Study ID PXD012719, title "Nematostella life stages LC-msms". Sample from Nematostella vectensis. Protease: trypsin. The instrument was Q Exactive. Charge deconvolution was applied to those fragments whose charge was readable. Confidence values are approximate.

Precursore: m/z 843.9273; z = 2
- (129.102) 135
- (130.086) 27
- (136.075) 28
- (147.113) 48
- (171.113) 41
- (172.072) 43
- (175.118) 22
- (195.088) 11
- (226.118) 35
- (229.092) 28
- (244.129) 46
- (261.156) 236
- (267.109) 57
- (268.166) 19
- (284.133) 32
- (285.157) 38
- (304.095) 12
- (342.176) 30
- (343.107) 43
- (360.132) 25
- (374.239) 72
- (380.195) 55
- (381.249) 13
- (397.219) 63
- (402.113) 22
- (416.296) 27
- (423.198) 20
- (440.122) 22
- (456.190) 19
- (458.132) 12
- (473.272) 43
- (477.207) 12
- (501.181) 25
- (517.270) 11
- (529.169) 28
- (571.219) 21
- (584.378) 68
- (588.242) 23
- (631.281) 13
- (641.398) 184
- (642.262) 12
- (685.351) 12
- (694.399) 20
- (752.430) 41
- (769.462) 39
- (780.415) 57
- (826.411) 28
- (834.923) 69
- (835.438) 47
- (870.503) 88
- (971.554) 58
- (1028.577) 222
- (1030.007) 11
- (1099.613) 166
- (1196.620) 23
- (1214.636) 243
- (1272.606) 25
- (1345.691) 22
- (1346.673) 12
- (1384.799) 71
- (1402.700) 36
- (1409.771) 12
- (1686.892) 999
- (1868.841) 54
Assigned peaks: y12 at 1214.636, y2 at 261.156, y10 at 1028.577, y6 at 641.398, y11 at 1099.613, y1-18 at 129.102, y8 at 870.503, y3 at 374.239, parent-18^2+ at 834.923, y5 at 584.378, y9 at 971.554, y1 at 147.113, y2-17 at 244.129, int(GN) at 172.072, b2 at 171.113, y7-17 at 752.430, y7 at 769.462, b3 at 285.157, y14 at 1402.700, b4 at 342.176, int(GNG) at 229.092, y1-17 at 130.086, int(GNGM) at 360.132, b6 at 588.242, y12-18 at 1196.620, y13 at 1345.691, b6-17 at 571.219, b5-17 at 456.190, int(GPL) at 268.166, int(GPLI) at 381.249, b7-17 at 642.262, int(GMD) at 304.095
Plausible peptides:
#1 IGNGMDAGTTQGPLINK - 0.99
Molecular formula: C70H119N21O25S; Explained intensity: 53%; Backbone bonds with an ion: 14 of 16; Protein: Succinate-semialdehyde dehydrogenase (NEMVEDRAFT_v1g162370, A7RT61); Location: 322-338; Taxon: Nematostella vectensis; Stretches of unproven order: I1-G2, P13-L14